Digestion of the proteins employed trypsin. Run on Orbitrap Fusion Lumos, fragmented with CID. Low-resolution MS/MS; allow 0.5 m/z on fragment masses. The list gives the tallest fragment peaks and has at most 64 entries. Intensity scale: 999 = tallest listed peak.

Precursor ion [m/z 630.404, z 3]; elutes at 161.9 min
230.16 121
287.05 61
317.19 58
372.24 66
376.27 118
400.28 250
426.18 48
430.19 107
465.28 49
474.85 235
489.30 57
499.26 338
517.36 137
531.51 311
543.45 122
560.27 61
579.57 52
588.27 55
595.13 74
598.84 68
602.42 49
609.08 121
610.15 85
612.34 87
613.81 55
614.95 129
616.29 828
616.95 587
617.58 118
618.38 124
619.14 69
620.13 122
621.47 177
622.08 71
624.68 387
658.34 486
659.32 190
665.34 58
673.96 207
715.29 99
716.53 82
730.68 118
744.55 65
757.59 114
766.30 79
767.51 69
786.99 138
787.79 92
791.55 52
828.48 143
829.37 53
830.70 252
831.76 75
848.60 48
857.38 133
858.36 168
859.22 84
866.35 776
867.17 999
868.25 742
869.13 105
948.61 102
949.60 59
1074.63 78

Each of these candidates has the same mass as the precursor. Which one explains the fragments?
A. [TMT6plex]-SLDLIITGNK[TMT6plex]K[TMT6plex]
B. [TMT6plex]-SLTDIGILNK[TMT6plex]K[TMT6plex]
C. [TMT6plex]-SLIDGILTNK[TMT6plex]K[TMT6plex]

C: [TMT6plex]-SLIDGILTNK[TMT6plex]K[TMT6plex].

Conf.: firm
Fragment ions: 317.19 (b1); 376.27 (y1); 430.19 (b2); 474.85 (y4²⁺); 531.51 (y5²⁺); 543.45 (b3); 616.29 (y7²⁺); 624.68 (prec-H2O³⁺); 658.34 (b4); 659.32 (b4 13C); 673.96 (y8²⁺); 715.29 (b5); 730.68 (y9²⁺); 757.59 (b10²⁺); 786.99 (y10²⁺); 828.48 (b6); 829.37 (b6 13C); 948.61 (y4); 949.60 (y4 13C)